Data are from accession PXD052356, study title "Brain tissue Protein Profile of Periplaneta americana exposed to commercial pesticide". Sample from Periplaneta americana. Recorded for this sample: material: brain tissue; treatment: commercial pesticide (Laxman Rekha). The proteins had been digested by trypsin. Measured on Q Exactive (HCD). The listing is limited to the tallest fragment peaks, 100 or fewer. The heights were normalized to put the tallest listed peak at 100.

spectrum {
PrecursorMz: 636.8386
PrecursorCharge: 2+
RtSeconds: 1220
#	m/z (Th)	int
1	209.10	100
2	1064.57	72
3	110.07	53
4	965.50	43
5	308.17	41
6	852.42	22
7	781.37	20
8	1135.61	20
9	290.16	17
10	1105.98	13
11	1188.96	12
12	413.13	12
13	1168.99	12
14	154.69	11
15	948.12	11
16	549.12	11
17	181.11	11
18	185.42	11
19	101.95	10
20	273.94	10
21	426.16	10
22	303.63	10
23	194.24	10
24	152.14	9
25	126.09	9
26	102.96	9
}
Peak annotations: y8 = 852.42 | y10 +VL = 1064.57 | y11 +A = 1135.61 | b2 +HA = 209.10 | b3 +V = 308.17 | b3-H2O = 290.16 | a2 = 181.11 | Imm-H = 110.07
Peptide candidates:
  HAVLAAGDLYSR | 0.90
Calculated mass: 1271.6622 Da | Mass error: +0.3 ppm | Explained intensity: 59% | Bond coverage: 4 of 11 | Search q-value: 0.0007 | Protein's organism: Periplaneta americana